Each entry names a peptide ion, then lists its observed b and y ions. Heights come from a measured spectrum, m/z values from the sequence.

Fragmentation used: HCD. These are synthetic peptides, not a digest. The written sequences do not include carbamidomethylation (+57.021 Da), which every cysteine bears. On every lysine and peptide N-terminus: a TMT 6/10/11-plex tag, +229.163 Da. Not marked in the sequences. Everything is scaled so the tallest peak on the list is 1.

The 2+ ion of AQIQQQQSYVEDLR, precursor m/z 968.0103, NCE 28
-----
	175.119/0.12 y1
	288.203/1.00 y2
	301.207/0.14 b1
	403.230/0.08 y3
	429.266/0.21 b2
	532.273/0.04 y4
	542.350/0.14 b3
	631.341/0.03 y5
	670.409/0.11 b4
	794.404/0.03 y6
	798.467/0.08 b5
	881.436/0.04 y7
	926.526/0.07 b6
	1009.495/0.03 y8
	1054.584/0.04 b7
	1137.553/0.03 y9
	1141.616/0.03 b8
	1265.612/0.03 y10
	1304.680/0.02 b9
	1393.671/0.03 y11
	1403.748/0.02 b10
	1506.755/0.02 y12
	1634.813/0.01 y13
	1647.818/0.06 b12
-----

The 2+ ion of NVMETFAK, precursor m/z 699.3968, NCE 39
-----
	344.213/1.00 b1
	376.276/0.59 y1
	443.282/0.63 b2
	447.313/0.42 y2
	574.322/0.34 b3
	594.381/0.26 y3
	695.429/0.41 y4
	703.365/0.39 b4
	804.412/0.26 b5
	824.472/0.19 y5
	951.481/0.13 b6
	955.512/0.25 y6
	1022.518/0.09 b7
	1054.580/0.09 y7
-----

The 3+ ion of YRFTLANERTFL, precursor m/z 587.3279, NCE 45
-----
	132.102/0.25 y1
	275.171/0.69 b2^2+
	279.170/0.29 y2
	348.705/0.07 b3^2+
	393.234/0.62 b1
	399.229/0.22 b4^2+
	455.771/0.36 b5^2+
	491.290/0.49 b6^2+
	536.319/0.36 y4
	548.311/1.00 b7^2+
	612.832/0.75 b8^2+
	665.362/0.22 y5
	779.405/0.47 y6
	797.451/0.13 b4
	850.442/0.85 y7
	910.535/0.09 b5
	963.526/0.22 y8
	981.572/0.09 b6
	1064.573/0.15 y9
	1095.615/0.11 b7
	1211.642/0.11 y10
	1224.657/0.07 b8
-----

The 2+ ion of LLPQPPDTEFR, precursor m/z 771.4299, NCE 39
-----
	175.119/0.16 y1
	322.187/0.32 y2
	343.254/1.00 b1
	382.682/0.01 y6^2+
	431.209/0.03 y7^2+
	451.230/0.02 y3
	456.338/0.65 b2
	552.278/0.42 y4
	553.391/0.03 b3
	667.305/0.02 y5
	681.450/0.25 b4
	764.357/0.04 y6
	861.410/0.25 y7
	989.469/0.01 y8
	990.582/0.03 b7
	1086.521/0.42 y9
	1199.605/0.10 y10
	1220.672/0.02 b9
-----

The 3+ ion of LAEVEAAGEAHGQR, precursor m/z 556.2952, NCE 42
-----
	175.119/0.16 y1
	249.133/0.15 y4^2+
	284.651/0.04 y5^2+
	303.178/0.04 y2
	343.254/0.20 b1
	360.199/0.29 y3
	377.683/0.04 y7^2+
	413.202/0.02 y8^2+
	414.291/0.28 b2
	497.258/0.18 y4
	543.334/1.00 b3
	568.295/0.21 y5
	642.402/0.43 b4
	697.338/0.05 y6
	754.359/0.19 y7
	771.445/0.35 b5
	825.396/0.10 y8
	842.482/0.07 b6
	896.433/0.07 y9
	913.519/0.02 b7
	970.541/0.01 b8
	1025.476/0.02 y10
-----

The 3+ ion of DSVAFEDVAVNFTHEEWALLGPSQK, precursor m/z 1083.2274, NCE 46
-----
	345.197/0.33 b1
	376.276/0.47 y1
	432.229/0.41 b2
	504.334/0.12 y2
	531.298/0.49 b3
	591.366/0.07 y3
	602.335/0.75 b4
	688.419/0.26 y4
	745.441/0.39 y5
	749.403/0.37 b5
	858.525/0.11 y6
	878.446/0.19 b6
	971.609/0.04 y7
	993.473/1.00 b7
	1010.479/0.04 b16^2+
	1042.646/0.03 y8
	1092.541/0.20 b8
	1163.578/0.26 b9
	1262.647/0.08 b10
	1376.690/0.04 b11
-----

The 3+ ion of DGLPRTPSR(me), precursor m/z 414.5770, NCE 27
-----
	187.113/0.06 y3^2+
	189.135/0.30 y1
	237.637/0.03 y4^2+
	276.167/0.03 y2
	345.197/0.66 b1
	364.214/0.11 y6^2+
	373.219/0.39 y3
	384.732/0.33 b5^2+
	402.219/0.43 b2
	420.756/0.02 y7^2+
	435.256/0.07 b6^2+
	449.267/1.00 y8^2+
	474.267/0.38 y4
	483.782/0.03 b7^2+
	515.303/0.69 b3
	527.298/0.21 b8^2+
	630.368/0.02 y5
-----

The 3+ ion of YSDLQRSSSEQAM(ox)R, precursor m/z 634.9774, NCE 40
-----
	175.119/0.38 y1
	393.234/0.10 b1
	480.266/0.07 b2
	496.772/0.08 b6^2+
	521.250/0.02 y4
	540.288/0.02 b7^2+
	583.804/0.04 b8^2+
	595.292/1.00 b3
	627.320/0.08 b9^2+
	654.820/0.04 y11^2+
	691.841/0.34 b10^2+
	708.377/0.22 b4
	755.870/0.28 b11^2+
	791.389/0.12 b12^2+
	836.435/0.08 b5
	911.389/0.01 y8
-----